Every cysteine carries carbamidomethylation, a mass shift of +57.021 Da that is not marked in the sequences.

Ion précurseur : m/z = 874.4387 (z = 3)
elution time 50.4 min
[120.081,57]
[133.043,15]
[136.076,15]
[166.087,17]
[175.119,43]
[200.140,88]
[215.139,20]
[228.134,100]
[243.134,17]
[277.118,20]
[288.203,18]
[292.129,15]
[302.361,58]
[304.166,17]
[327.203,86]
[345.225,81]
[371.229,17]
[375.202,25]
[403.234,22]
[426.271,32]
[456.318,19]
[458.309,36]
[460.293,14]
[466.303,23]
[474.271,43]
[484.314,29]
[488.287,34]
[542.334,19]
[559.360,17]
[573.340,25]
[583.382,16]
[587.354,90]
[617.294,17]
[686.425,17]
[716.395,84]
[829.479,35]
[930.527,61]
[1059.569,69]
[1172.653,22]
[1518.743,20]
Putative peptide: NIVVSCPSFVADCLETLEEIGIR [almost certain, 99%]
Mods: only the fixed ones
Chemical formula: C113H185N29O38S2
Monoisotopic mass: 2620.2877 Da
Intensity explained: 68%
Backbone bonds with an ion: 14 of 22
Precursor neutral mass: 2620.294 Da
Stretches of unproven order: N1-I2, S5-V10, A11-C13
What each peak is: {"228.13": "b2", "587.35": "y5", "200.14": "a2", "327.20": "b3", "716.40": "y6", "345.23": "y3", "1059.57": "y9", "930.53": "y8", "120.08": "imm F", "175.12": "y1", "458.31": "y4", "829.48": "y7", "426.27": "b4", "1172.65": "y10", "215.14": "internal-TL", "1518.74": "y13", "288.20": "y2", "243.13": "internal-LE", "617.29": "internal-PSFVAD", "133.04": "imm C(cam)"}

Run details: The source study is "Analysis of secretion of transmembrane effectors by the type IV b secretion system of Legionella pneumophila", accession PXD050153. Species sampled: Legionella pneumophila. The study asks how transmembrane-domain effectors of Legionella pneumophila are secreted by the type IVb (Dot/Icm) secretion system. Bacterial crude membranes were separated on a sucrose density gradient into 12 fractions, and fractions were analysed by in-gel digestion and LC-MS/MS to profile effector localisation. Some inner membrane samples were urea-extracted before analysis. Protein cleavage by trypsin. Data were collected with HCD fragmentation on Q Exactive.